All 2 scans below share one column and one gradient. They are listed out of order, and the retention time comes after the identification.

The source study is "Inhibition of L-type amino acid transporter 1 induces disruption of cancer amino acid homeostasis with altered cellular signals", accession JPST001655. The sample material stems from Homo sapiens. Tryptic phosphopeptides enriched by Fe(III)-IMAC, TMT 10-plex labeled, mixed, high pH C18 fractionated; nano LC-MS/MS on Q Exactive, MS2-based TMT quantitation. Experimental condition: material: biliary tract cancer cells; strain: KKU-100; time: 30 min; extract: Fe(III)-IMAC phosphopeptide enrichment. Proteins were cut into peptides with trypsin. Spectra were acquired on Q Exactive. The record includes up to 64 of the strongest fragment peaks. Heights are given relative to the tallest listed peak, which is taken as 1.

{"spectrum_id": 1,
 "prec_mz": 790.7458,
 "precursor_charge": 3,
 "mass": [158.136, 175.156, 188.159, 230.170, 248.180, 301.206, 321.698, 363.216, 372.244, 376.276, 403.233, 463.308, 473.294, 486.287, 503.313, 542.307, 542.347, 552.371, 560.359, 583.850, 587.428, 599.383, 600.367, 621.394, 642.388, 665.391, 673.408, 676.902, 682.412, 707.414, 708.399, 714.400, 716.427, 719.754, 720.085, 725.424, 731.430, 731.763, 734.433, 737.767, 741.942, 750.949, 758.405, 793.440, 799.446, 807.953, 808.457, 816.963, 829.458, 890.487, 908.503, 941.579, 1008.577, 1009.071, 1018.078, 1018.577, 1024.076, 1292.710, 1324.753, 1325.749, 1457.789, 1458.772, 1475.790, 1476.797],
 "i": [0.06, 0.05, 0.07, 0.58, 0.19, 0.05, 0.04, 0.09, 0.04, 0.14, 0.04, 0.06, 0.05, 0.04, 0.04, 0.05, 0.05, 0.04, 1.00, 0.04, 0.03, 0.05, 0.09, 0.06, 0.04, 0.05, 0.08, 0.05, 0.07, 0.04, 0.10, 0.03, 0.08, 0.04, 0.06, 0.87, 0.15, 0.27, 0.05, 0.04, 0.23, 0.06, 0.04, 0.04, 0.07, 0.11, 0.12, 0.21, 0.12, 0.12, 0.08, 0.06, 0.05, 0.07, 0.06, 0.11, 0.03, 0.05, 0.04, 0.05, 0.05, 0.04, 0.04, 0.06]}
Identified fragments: y1 +K[TMT6plex] at 376.276; y2 +S at 463.308; y3 +P at 560.359; y6 +PGD at 829.458; b1 +[TMT6plex]-A at 301.206; b2 +A at 372.244; b3 +N at 486.287; b4 +R at 642.388; b4++ at 321.698; y3-H2O at 542.347; y5-H2O at 714.400; y9-H3PO4++ at 676.902; b5-H3PO4 at 725.424; b5-H3PO4++ at 363.216; internal PPK[TMT6plex] at 552.371; tag ion at 230.170
Hits:
* [TMT6plex]-AANRT[Phospho]PPK[TMT6plex]S[Phospho]PGDPSK[TMT6plex] (prob. 0.99)
Elution time: 41.2 minutes

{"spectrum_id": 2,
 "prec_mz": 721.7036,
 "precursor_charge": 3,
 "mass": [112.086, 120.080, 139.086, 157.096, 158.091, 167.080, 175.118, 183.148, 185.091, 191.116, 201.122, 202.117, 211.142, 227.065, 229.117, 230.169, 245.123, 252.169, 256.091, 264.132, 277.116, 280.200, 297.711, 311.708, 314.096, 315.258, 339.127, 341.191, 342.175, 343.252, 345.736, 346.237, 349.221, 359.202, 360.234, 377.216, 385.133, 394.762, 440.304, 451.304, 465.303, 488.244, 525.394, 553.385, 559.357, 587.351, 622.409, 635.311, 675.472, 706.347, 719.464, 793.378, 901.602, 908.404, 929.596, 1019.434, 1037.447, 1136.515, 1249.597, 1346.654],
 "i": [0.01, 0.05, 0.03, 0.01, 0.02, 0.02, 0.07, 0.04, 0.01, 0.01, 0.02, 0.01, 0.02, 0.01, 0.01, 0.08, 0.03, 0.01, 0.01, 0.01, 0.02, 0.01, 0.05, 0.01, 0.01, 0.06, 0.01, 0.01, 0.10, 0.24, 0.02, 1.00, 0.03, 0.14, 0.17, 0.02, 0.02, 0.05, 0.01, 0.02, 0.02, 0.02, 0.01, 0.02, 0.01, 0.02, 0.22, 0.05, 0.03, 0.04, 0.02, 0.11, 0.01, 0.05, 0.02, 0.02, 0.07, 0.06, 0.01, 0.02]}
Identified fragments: y1 +R at 175.118; y3 +PS at 359.202; y4 +E at 488.244; y5 +F at 635.311; y6 +A at 706.347; y7 +S at 793.378; y8 +D at 908.404; y9 +E at 1037.447; y10 +V at 1136.515; y11 +L at 1249.597; y12 +P at 1346.654; b1 +[TMT6plex]-L at 343.252; b2 +P at 440.304; b3 +L at 553.385; y1-NH3 at 158.091; y2-NH3 at 245.123; y3-H2O at 341.191; y3-NH3 at 342.175; y9-H2O at 1019.434; b4-H3PO4 at 622.409; b5-H3PO4 at 719.464; b7-H3PO4 at 929.596; a1 at 315.258; a3 at 525.394; internal PS-CO at 157.096; internal PS-H2O at 167.080; internal PL-CO at 183.148; internal PS at 185.091; internal VE-CO at 201.122; internal PL at 211.142; internal VE at 229.117; internal FE at 277.116; R-NH3 immonium at 112.086; F immonium at 120.080; tag ion at 230.169
Hits:
* [TMT6plex]-LPLS[Phospho]PPLVEDSAFEPSR (prob. 0.99)
Elution time: 91.2 minutes